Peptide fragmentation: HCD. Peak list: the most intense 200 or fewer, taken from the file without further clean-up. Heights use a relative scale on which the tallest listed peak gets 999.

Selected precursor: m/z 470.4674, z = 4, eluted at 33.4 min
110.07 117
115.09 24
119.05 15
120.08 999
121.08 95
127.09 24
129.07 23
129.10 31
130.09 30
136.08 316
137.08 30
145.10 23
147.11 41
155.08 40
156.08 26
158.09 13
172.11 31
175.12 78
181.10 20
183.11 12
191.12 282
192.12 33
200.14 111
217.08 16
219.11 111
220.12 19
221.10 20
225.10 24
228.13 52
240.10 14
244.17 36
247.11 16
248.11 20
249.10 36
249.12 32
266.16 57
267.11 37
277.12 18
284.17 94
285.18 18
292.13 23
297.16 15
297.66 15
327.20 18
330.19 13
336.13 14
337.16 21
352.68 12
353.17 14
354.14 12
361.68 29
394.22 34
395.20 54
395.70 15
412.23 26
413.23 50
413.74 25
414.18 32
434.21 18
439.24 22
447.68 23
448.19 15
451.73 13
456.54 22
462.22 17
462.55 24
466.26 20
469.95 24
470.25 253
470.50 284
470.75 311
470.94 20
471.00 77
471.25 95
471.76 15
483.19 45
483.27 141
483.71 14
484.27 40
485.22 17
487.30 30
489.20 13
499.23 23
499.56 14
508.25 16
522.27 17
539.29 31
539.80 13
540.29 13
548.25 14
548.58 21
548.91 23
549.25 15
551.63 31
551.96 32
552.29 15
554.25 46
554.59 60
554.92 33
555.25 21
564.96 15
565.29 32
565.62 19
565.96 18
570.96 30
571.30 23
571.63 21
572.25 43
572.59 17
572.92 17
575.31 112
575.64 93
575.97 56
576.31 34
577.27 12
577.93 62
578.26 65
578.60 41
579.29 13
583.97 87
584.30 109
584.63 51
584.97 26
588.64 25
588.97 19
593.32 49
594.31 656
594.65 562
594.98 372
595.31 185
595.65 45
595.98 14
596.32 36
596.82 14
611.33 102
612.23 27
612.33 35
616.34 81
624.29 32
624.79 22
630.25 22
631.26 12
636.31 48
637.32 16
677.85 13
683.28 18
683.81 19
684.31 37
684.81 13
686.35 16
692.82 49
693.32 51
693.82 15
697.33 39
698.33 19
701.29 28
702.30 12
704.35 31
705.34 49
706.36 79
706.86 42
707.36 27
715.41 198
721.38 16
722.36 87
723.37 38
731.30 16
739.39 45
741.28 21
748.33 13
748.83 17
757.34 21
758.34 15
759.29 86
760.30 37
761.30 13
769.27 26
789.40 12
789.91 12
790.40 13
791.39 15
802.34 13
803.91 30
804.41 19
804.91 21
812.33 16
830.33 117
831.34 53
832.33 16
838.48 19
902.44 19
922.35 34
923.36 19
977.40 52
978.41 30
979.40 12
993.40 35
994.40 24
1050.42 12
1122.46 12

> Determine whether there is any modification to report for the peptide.
No, none to report.

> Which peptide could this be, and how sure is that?
FAFEHSEEYQQAQHK, confident, 99%

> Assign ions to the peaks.
ion	m/z
y1	147.11
y2	284.17
y3	412.23
y4	483.27
y5	611.33
y6	739.39
y7	902.44
y7^2	451.73
y10^2	624.29
y11^2	692.82
y11^3	462.22
y12^2	757.34
y13^3	554.25
y14^3	577.93
b2	219.11
b8	977.40
b8^2	489.20
y1-18	129.10
y1-17	130.09
y2-18	266.16
y3-18	394.22
y3-17	395.20
y5-17^2	297.66
y6-17	722.36
y6-17^2	361.68
y9-17^2	572.25
y11-18^2	683.81
y11-17^2	684.31
y12-18^2	748.33
y12-17^2	748.83
b9-18	1122.46
a2	191.12
internal-SE	217.08
internal-HS	225.10
internal-EH-18	249.10
internal-FE-28	249.12
internal-EH	267.11
internal-FE	277.12
internal-YQ	292.13
internal-EHS-18	336.13
internal-AQH	337.16
internal-EHS	354.14
internal-FEH	414.18
internal-AFEH	485.22
imm. H	110.07
imm. F	120.08
imm. Y	136.08
imm. F M+1	121.08
imm. Y M+1	137.08
a2 M+1	192.12
b2 M+1	220.12
y2 M+1	285.18
y4 M+1	484.27
y13^3 M+1	554.59
y13^3 M+2	554.92
y13^3 M+3	555.25
y14^3 M+1	578.26
y14^3 M+2	578.60
y5 M+1	612.33
y10^2 M+1	624.79
y11^2 M+1	693.32
y11^2 M+2	693.82
y6-17 M+1	723.37
b8 M+1	978.41

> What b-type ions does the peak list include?
b2 and b8.

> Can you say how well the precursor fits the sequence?
Calculated m/z 470.4656 implies an error of +3.8 ppm.

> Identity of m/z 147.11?
m/z 147.11 is due to y1, that is, the last residue (K), charge 1+.

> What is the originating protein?
Ribosome quality control complex subunit TCF25 (TCF25, Q9BQ70), residues 248 to 262.